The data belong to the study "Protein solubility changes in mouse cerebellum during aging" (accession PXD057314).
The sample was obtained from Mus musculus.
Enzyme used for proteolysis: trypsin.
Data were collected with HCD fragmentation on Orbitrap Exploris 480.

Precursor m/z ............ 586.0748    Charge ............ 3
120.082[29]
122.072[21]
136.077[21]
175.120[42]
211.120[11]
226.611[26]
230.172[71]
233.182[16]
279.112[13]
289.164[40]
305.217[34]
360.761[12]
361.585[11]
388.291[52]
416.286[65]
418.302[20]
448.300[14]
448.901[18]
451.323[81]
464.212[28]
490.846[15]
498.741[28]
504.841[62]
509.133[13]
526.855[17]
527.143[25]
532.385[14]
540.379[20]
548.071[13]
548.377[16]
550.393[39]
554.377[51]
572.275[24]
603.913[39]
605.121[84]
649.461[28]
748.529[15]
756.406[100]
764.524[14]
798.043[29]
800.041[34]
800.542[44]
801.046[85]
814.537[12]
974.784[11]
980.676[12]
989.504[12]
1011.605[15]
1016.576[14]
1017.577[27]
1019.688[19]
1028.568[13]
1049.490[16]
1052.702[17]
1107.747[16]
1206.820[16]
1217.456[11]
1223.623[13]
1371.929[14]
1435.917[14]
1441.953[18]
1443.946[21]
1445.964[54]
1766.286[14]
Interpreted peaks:
451.323	y1 +K[TMTpro]
550.393	y2 +V
649.461	y3 +V
748.529	y4 +V
1019.688	y7 +TGL
448.300	b3++ +[TMTpro]-K[TMTpro]TG
504.841	b4++ +L
1107.747	b5 +V
554.377	b5++
1206.820	b6 +V
603.913	b6++
532.385	y2-H2O
305.217	intact tag
Interpretation: [TMTpro]-K[TMTpro]TGLVVVK[TMTpro], near certain
PTMs: a TMTpro tag on the N-terminus, a TMTpro tag on K1 and a TMTpro tag on K8
Molecular formula: C63[13C]21H149N13[15N]6O19
Calculated monoisotopic mass: 1755.1804 Da
Precursor error: +12.6 ppm
Matched intensity: 24%
Bond coverage: 6 of 7
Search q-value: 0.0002